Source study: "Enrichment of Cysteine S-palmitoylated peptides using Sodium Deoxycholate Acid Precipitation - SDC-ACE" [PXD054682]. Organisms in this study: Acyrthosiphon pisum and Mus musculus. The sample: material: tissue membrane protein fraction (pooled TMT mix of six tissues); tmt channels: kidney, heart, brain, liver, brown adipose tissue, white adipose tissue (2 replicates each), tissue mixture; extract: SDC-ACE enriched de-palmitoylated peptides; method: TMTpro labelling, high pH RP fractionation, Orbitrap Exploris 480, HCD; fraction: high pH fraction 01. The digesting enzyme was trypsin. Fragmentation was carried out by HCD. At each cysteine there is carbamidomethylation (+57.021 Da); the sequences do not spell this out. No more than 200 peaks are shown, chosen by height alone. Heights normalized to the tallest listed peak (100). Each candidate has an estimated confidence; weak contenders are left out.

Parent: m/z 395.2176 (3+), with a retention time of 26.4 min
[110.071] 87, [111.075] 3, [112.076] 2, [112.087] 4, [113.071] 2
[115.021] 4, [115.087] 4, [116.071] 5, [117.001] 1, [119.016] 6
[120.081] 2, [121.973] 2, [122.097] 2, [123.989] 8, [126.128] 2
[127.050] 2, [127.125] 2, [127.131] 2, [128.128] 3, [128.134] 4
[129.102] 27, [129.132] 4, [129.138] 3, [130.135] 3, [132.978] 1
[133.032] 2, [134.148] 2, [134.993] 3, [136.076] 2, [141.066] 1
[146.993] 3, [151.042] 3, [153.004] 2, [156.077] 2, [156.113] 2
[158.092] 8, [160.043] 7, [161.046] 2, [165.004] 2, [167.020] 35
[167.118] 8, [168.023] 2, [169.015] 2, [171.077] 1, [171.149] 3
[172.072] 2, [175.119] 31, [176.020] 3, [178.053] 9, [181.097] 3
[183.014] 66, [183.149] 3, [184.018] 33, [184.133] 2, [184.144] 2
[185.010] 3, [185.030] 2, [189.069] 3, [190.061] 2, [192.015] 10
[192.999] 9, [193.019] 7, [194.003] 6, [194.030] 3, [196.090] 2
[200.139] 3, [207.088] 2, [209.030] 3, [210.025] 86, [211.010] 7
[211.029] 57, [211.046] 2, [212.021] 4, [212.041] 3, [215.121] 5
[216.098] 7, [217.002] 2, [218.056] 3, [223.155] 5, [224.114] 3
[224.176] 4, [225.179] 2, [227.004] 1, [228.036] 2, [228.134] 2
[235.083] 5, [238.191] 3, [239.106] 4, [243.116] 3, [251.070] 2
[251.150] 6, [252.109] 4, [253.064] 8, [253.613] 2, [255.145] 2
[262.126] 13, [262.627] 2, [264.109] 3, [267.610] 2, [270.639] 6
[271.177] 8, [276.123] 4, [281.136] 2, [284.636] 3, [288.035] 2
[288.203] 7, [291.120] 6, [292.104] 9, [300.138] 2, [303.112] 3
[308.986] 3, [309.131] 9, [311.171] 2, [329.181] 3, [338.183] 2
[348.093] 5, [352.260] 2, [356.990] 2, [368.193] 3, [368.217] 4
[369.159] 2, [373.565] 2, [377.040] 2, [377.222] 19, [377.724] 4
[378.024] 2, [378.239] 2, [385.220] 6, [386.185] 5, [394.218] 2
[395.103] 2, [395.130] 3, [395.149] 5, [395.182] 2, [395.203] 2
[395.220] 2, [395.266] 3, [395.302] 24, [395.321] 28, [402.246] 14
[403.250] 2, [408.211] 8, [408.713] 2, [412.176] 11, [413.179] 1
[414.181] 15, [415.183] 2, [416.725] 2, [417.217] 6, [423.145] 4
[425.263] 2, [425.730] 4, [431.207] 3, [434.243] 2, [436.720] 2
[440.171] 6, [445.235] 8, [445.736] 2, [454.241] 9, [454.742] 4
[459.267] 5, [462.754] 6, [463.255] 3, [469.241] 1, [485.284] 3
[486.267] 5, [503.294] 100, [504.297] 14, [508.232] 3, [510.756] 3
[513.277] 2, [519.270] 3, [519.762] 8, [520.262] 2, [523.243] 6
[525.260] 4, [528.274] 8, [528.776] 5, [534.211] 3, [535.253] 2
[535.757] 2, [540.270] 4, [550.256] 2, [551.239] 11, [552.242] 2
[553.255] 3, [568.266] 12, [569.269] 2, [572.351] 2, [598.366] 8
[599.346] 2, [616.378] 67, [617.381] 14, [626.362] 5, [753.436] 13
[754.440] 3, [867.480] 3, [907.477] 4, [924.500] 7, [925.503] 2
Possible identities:
1. KMGNHLTNLR (prob. 99%)
Chemical formula: C49H86N18O14S; Monoisotopic mass: 1182.6292 Da; Matched intensity: 44%; Bond coverage: 9 of 9; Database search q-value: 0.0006; Precursor neutral mass: 1182.631 Da; Order not shown by the fragments: none
What each peak is:
y4: 503.29
imm. H: 110.07
y5: 616.38
y1: 175.12
y6 2+: 377.22
b4-NH3: 414.18
y5 isotope: 617.38
y3: 402.25
y4 isotope: 504.30
y6: 753.44
b5: 568.27
b5-NH3: 551.24
internal GNH: 309.13
y8-NH3 2+: 454.24
y9-NH3 2+: 519.76
y5-H2O: 598.37
y9 2+: 528.27
y1-NH3: 158.09
y2-NH3: 271.18
y2: 288.20
internal TN: 216.10
y8: 924.50
y3-NH3: 385.22
internal MGNH: 440.17
internal HL: 251.15
y8 2+: 462.75
internal HL-CO: 223.16
y4-NH3: 486.27
y9 2+ isotope: 528.78
imm. R-NH3: 112.09
internal NH: 252.11
y6-H2O 2+: 368.22
b5-NH3 2+: 276.12
y6 2+ isotope: 377.72
a5: 540.27
y8-NH3 2+ isotope: 454.74
y7-NH3 2+: 425.73
y8-NH3: 907.48
internal LTN: 329.18
y6 isotope: 754.44
y7: 867.48
y4-H2O: 485.28
b4: 431.21
internal MGN: 303.11
b5 2+: 284.64
internal NH-CO: 224.11
internal MG: 189.07
internal NL-CO: 200.14
imm. H isotope: 111.08
y9-H2O 2+: 519.27
y8 2+ isotope: 463.26
b2-NH3: 243.12
b5-H2O: 550.26
b5 isotope: 569.27
y3 isotope: 403.25
precursor 3+: 395.22
internal NL: 228.13
y9-NH3 2+ isotope: 520.26
y7 2+: 434.24
internal LTN-H2O: 311.17
y5-NH3: 599.35
b5-NH3 isotope: 552.24
y8 isotope: 925.50
internal GN: 172.07
b3-NH3: 300.14
b4-NH3 isotope: 415.18